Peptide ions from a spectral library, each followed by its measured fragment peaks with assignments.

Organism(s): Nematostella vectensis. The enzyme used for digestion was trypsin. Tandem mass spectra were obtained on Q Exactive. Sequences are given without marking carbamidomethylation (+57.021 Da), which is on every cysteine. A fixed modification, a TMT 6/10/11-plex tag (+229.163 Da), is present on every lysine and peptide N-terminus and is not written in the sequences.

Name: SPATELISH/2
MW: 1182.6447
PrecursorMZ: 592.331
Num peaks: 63
102.06 9 imm E
110.07 55 imm H
120.08 2
133.04 1
136.08 1
138.07 1 y1-H2O
156.08 100 y1
163.10 1
166.06 1
167.09 1
169.10 1 int(PA)
175.12 2
179.09 2
188.16 1
195.09 2
197.10 4
201.12 2 int(IS)
208.07 2
213.09 2 int(TE-H2O)
225.10 34 y2-H2O
230.17 14 tag ion
231.10 1 int(TE)
243.11 60 y2
248.18 1
270.14 2 int(PAT)
284.67 5
289.21 5 a1
317.20 20 b1
338.18 2 y3-H2O
344.18 1 int(TEL)
349.19 8
356.19 5 y3
358.19 1
376.27 3
381.18 1
399.19 4 int(PATE)
414.74 1
457.30 2 a3
469.28 1 y4
484.28 3
485.29 8 b3
494.26 1
512.27 4 int(PATEL)
542.31 1
558.34 2 a4
568.33 5 b4-H2O
583.32 2 p-H2O²⁺
586.34 11 b4
625.35 1 int(PATELI)
671.35 2
687.39 10 a5
697.37 4 b5-H2O
714.39 1
715.38 86 b5
800.47 10 a6
810.45 2 b6-H2O
827.47 1
828.46 60 b6
913.55 4 a7
941.55 17 b7
1000.59 2 a8
1010.57 4 b8-H2O
1028.58 7 b8
Conf.: 0.99

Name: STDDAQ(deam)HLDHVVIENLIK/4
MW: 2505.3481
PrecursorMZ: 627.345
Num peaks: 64
102.05 5 imm E
110.07 100 imm H
112.08 9
120.08 3
175.11 4
183.11 4
185.16 3
187.11 4
200.14 9 int(NL-CO)
215.14 3
228.13 5 int(NL)
230.17 14 tag ion
244.09 4 int(EN)
310.69 7
315.26 3
324.68 4
357.18 4 int(IEN)
376.27 60 y1
400.27 6
440.31 4
489.36 41 y2
501.33 17
502.34 61
529.32 51
533.27 5 b3
534.37 8
602.44 5 y3
638.38 12
648.30 7 b4
666.37 41
671.80 5
716.48 6 y4
719.33 3 b5
752.42 4
762.41 3
780.42 28
848.38 8 b6
848.48 4
985.44 14 b7
991.50 7
1001.40 4
1008.53 7
1025.54 11
1098.52 6 b8
1157.49 11
1213.55 34 b9
1253.61 7
1297.52 4
1322.61 29 a10
1350.61 70 b10
1399.61 8
1421.68 14 a11
1449.67 31 b11
1457.61 4
1498.67 9
1520.75 7 a12
1548.74 27 b12
1570.70 4
1596.68 3
1613.71 8
1661.82 3 b13
1726.78 3
1791.86 4
1904.90 5 b15
Conf.: 0.99